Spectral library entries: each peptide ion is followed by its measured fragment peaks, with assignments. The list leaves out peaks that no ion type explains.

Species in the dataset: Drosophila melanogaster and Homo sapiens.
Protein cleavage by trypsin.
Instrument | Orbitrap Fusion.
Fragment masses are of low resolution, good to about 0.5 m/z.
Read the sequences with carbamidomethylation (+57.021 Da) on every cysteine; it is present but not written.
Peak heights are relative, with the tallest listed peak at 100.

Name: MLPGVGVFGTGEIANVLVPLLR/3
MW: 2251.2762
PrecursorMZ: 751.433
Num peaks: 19
120.10 12 imm(F)
175.08 12 y1
217.08 20 a2
227.02 6 b2-18
245.08 13 b2
249.69 19 y4^2 or b5^2
288.09 6 y2
324.10 7 b3-18
498.18 100 b5 or y4
597.42 68 y5
598.31 14 y5 M+1
654.26 16 b7
710.39 82 y6
711.48 40 y6 M+1
923.50 31 y8
924.48 14 y8 M+1
977.52 9 y9-17
1004.64 11 y20^2
1145.43 6 b12
Probability: 99%